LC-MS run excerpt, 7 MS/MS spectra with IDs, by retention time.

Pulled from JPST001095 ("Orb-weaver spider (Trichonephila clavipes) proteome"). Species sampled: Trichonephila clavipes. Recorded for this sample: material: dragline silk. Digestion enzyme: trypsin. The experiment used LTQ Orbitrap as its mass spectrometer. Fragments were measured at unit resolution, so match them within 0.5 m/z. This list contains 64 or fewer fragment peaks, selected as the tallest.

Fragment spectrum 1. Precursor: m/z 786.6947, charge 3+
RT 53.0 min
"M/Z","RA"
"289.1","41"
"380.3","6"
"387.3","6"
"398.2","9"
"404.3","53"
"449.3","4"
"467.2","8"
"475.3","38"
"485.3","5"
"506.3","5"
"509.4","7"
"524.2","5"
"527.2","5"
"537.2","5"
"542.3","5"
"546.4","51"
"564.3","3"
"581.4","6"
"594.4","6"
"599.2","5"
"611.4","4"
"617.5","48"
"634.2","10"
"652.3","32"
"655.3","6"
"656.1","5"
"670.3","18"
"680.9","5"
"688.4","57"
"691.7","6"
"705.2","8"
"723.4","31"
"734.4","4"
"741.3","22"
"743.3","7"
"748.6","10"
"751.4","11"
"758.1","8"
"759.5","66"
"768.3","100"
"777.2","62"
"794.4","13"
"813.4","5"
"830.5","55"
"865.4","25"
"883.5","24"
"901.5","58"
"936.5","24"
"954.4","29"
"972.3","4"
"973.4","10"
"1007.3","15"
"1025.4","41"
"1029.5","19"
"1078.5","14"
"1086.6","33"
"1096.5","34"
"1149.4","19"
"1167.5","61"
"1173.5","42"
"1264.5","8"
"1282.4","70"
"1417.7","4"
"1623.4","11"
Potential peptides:
1. GGYERYGRGGDSGAAAAAAAAADGGR picked at isotope +3 (confidence 99%)
Annotation: 289.1 -> y3; 404.3 -> y4; 475.3 -> y5; 546.4 -> y6; 617.5 -> y7; 688.4 -> y8; 759.5 -> y9; 380.3 -> y9++; 830.5 -> y10; 901.5 -> y11; 594.4 -> y15++; 1149.4 -> y25++; 387.3 -> y4-NH3; 670.3 -> y8-H2O; 813.4 -> y10-NH3; 883.5 -> y11-H2O

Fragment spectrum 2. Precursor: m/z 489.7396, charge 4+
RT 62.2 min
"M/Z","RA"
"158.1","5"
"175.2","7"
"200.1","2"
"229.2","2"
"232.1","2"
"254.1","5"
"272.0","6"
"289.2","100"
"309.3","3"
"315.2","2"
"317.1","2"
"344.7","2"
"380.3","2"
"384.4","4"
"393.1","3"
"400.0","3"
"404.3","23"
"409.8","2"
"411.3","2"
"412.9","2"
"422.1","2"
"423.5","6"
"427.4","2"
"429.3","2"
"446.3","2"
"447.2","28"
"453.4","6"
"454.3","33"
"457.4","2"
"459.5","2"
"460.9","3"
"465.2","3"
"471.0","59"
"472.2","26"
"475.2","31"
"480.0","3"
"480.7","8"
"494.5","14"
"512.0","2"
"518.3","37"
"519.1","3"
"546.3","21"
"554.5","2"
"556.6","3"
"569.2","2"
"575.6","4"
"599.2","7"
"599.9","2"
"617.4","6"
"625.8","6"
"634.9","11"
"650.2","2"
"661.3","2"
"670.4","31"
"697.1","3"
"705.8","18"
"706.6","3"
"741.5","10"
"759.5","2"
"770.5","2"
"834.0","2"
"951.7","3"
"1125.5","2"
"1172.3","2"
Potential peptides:
1. AAAAAADGGRGDAAAAAAAADGGR (confidence 99%)
Annotation: 175.2 -> y1; 289.2 -> y3; 404.3 -> y4; 475.2 -> y5; 546.3 -> y6; 617.4 -> y7; 309.3 -> y7++; 759.5 -> y9; 634.9 -> b16++; 670.4 -> b17++; 705.8 -> b18++; 158.1 -> y1-NH3; 625.8 -> b16-H2O++; 661.3 -> b17-H2O++; 697.1 -> b18-H2O++; 741.5 -> b19++ or y9-H2O

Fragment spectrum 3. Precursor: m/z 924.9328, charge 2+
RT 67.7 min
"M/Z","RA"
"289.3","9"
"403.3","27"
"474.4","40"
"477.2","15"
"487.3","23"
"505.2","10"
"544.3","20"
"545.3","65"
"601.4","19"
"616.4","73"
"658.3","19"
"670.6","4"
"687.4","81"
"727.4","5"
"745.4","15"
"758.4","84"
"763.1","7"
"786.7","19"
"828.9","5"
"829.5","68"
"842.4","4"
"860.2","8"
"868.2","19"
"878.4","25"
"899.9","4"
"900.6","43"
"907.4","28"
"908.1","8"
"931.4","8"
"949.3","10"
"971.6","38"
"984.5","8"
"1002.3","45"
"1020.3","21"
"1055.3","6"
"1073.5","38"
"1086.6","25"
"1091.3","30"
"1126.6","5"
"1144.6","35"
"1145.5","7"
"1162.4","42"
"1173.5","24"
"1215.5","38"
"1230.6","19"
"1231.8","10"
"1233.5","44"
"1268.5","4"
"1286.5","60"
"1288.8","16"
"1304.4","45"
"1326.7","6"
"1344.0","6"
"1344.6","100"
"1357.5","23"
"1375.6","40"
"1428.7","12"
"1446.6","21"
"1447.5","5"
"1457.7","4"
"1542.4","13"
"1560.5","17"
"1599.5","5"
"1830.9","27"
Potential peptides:
1. GGYGGLGGGSDAAAAAAAAGGRGG (confidence 99%)
Annotation: 289.3 -> y3; 403.3 -> y5; 474.4 -> y6; 545.3 -> y7; 616.4 -> y8; 687.4 -> y9; 758.4 -> y10; 829.5 -> y11; 900.6 -> y12; 971.6 -> y13; 1086.6 -> y14; 1173.5 -> y15; 1230.6 -> y16; 1344.6 -> y18; 1457.7 -> y19; 786.7 -> y21++; 868.2 -> y22++; 505.2 -> b6; 878.4 -> b11; 949.3 -> b12; 1020.3 -> b13; 1091.3 -> b14; 1162.4 -> b15; 1233.5 -> b16; 1304.4 -> b17; 1375.6 -> b18; 1446.6 -> b19; 1560.5 -> b21; 1326.7 -> y18-H2O; 487.3 -> b6-H2O; 544.3 -> b7-H2O; 601.4 -> b8-H2O; 658.3 -> b9-H2O; 745.4 -> b10-H2O; 860.2 -> b11-H2O; 931.4 -> b12-H2O; 1073.5 -> b14-H2O; 1144.6 -> b15-H2O; 1215.5 -> b16-H2O; 1286.5 -> b17-H2O; 1357.5 -> b18-H2O; 1428.7 -> b19-H2O; 477.2 -> a6; 1145.5 -> b15-H2O M+1; 1231.8 -> y16 M+1; 1447.5 -> b19 M+1

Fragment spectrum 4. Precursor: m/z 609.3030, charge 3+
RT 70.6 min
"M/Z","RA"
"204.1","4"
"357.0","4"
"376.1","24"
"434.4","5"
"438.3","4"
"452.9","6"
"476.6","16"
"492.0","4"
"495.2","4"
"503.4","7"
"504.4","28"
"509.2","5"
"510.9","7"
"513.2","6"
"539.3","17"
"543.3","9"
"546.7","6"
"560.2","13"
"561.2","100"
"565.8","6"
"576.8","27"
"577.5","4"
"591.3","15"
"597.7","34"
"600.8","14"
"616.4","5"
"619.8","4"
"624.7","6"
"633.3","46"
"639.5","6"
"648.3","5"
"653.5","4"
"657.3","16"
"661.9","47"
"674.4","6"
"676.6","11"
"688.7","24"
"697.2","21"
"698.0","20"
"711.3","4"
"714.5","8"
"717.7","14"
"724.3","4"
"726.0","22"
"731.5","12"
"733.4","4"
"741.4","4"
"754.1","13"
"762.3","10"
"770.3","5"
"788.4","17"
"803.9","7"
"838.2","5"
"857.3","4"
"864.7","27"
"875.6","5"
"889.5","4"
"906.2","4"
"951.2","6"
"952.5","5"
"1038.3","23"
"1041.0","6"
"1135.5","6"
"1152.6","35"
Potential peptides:
1. GGGGGGGLNGGPLSGGLGAGGN(deam)GK (confidence 90%)
Annotation: 204.1 -> y2; 376.1 -> y4; 504.4 -> y6; 561.2 -> y7; 674.4 -> y8; 731.5 -> y9; 788.4 -> y10; 875.6 -> y11; 438.3 -> y11++; 600.8 -> y15++; 513.2 -> b8; 741.4 -> b11; 476.6 -> b13++; 1038.3 -> b14; 1152.6 -> b16; 576.8 -> b16++; 633.3 -> b17++; 661.9 -> b18++; 697.2 -> b19++; 726.0 -> b20++; 591.3 -> y15-H2O++; 724.3 -> b11-NH3; 539.3 -> b15-H2O++; 543.3 -> y13++ or y7-H2O; 657.3 -> y16++ or y8-NH3

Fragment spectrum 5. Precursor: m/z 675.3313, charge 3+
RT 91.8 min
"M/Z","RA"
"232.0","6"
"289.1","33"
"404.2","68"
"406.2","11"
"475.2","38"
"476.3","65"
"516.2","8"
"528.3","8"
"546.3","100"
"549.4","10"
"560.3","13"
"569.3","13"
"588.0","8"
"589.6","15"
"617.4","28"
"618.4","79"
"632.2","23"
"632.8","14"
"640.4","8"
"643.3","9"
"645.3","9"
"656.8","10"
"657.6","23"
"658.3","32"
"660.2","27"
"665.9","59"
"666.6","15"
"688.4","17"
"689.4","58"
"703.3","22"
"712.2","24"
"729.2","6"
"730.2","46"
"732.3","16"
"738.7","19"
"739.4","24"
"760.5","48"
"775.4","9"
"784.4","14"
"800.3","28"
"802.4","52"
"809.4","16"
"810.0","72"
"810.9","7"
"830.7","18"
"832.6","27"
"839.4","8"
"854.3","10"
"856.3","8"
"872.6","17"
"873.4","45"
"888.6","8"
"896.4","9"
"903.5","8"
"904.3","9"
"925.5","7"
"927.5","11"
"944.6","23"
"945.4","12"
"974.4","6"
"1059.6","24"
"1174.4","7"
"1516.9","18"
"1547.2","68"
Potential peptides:
1. GGYGGIREGSDAAAAAAAADGGR picked at isotope +3 (confidence 99%)
Annotation: 232.0 -> y2; 289.1 -> y3; 404.2 -> y4; 475.2 -> y5; 546.3 -> y6; 617.4 -> y7; 688.4 -> y8; 1516.9 -> y17; 872.6 -> y20++; 632.2 -> b14++; 703.3 -> b16++; 738.7 -> b17++; 809.4 -> b19++; 528.3 -> y6-H2O; 643.3 -> b7-H2O; 516.2 -> b11-H2O++; 658.3 -> b15-H2O++; 729.2 -> b17-H2O++

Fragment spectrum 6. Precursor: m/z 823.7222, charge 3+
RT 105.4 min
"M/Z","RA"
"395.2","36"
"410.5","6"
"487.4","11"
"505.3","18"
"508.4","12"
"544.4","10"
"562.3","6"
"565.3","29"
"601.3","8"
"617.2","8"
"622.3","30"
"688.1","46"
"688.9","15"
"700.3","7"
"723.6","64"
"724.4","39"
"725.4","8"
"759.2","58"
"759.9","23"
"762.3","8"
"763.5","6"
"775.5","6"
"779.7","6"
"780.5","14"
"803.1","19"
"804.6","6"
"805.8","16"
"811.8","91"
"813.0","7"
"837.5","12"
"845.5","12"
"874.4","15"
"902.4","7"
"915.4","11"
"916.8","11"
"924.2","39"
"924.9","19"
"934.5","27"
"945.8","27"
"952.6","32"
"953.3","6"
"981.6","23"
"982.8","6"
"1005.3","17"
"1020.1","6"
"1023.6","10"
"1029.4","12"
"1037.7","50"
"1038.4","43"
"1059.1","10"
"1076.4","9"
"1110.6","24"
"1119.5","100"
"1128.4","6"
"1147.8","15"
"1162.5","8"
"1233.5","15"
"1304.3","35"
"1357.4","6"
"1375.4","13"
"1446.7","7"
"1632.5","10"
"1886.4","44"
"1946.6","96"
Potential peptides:
1. GGYGGLGGGSDAAAAAAAAADGGRGLYGR picked at isotope +2 (confidence 99%)
Annotation: 395.2 -> y3; 508.4 -> y4; 565.3 -> y5; 924.9 -> y21++; 953.3 -> y22++; 1038.4 -> y24++; 505.3 -> b6; 562.3 -> b7; 1162.5 -> b15; 1233.5 -> b16; 1304.3 -> b17; 1375.4 -> b18; 688.1 -> b18++; 1446.7 -> b19; 759.2 -> b20++; 845.5 -> b22++; 874.4 -> b23++; 1029.4 -> y24-H2O++; 601.3 -> b8-H2O

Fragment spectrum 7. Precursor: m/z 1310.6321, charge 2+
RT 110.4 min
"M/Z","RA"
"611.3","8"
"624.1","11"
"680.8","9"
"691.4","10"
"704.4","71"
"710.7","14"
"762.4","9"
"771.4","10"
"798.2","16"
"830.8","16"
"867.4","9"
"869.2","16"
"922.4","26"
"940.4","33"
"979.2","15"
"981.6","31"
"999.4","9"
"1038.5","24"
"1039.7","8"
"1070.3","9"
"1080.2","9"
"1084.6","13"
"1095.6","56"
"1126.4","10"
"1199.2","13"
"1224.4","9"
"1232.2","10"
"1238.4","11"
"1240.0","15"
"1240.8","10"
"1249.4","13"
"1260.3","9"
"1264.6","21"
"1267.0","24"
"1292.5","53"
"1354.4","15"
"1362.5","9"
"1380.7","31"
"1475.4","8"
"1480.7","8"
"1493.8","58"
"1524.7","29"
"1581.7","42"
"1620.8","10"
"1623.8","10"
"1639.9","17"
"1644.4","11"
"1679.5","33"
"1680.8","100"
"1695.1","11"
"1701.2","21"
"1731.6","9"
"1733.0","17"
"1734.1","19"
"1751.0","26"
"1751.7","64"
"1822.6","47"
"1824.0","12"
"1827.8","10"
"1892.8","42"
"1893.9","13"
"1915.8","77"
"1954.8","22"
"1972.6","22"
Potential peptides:
1. GVASGAAAAAAAAGENNGLGGNYGPEFVR picked at isotope +1 (confidence 98%)
Annotation: 704.4 -> y6; 867.4 -> y7; 981.6 -> y8; 1038.5 -> y9; 1095.6 -> y10; 1493.8 -> y14; 1679.5 -> y16; 1751.0 -> y17; 1892.8 -> y19; 1232.2 -> y27++; 798.2 -> b11; 869.2 -> b12; 940.4 -> b13; 1126.4 -> b15; 1354.4 -> b17; 1524.7 -> b19; 1581.7 -> b20; 1915.8 -> b23; 922.4 -> b13-H2O; 1620.8 -> b21-H2O; 1954.8 -> b24-H2O; 1893.9 -> y19 M+1